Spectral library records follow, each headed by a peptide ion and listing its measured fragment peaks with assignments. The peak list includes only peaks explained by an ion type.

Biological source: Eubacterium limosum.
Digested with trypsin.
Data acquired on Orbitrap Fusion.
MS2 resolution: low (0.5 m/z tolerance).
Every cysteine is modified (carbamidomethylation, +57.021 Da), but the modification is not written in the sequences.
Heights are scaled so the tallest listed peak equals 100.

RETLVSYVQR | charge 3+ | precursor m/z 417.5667
136.07: 5 = Y immonium;
201.71: 5 = y3++;
283.30: 22 = y4++;
300.32: 33 = b5++;
303.21: 22 = y2;
326.76: 75 = y5++;
334.85: 7 = b6-H2O++;
343.75: 34 = b6++;
376.41: 16 = y6++;
402.29: 61 = y3;
403.27: 10 = y3 isotope;
411.71: 100 = precursor-H2O+++;
425.24: 10 = b7++;
474.87: 39 = b8++;
500.28: 43 = b4;
501.30: 14 = b4 isotope;
538.98: 10 = b9++ or y9-H2O++;
565.35: 24 = y4;
566.37: 5 = y4 isotope;
599.40: 47 = b5;
600.41: 13 = b5 isotope;
652.36: 47 = y5;
653.33: 13 = y5 isotope;
668.36: 7 = b6-H2O;
686.40: 13 = b6;
849.48: 5 = b7
Est. probability: 99%

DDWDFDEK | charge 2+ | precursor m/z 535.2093
159.11: 8 = W immonium;
203.18: 10 = a2;
231.03: 29 = b2;
258.20: 6 = y2-H2O;
276.20: 17 = y2;
391.31: 15 = y3;
399.24: 12 = b3-H2O;
417.10: 22 = b3;
418.23: 4 = b3 isotope;
420.44: 35 = y6++;
477.59: 4 = y7++;
526.38: 69 = precursor-H2O++;
653.29: 65 = y5;
654.30: 29 = y5 isotope;
679.22: 6 = b5;
794.31: 9 = b6;
795.30: 5 = b6 isotope;
839.43: 100 = y6;
840.43: 51 = y6 isotope;
923.46: 5 = b7
Est. probability: 99%

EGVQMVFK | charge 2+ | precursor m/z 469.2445
147.14: 13 = y1;
268.15: 7 = b3-H2O;
294.18: 40 = y2;
326.80: 4 = y5++;
393.27: 19 = y3;
394.29: 5 = y3 isotope;
396.20: 22 = b4-H2O;
460.43: 100 = precursor-H2O++;
524.33: 34 = y4;
525.30: 11 = y4 isotope;
527.22: 19 = b5-H2O;
626.31: 31 = b6-H2O;
627.35: 11 = b6-H2O isotope;
652.44: 11 = y5;
773.37: 26 = b7-H2O
Est. probability: 99%

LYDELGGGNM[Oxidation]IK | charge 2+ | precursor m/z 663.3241
634.36: 52 = b5;
654.23: 100 = precursor-H2O++;
692.38: 46 = y7;
805.55: 16 = y8 or b8;
1049.50: 16 = y10;
1179.68: 11 = b11
Est. probability: 99%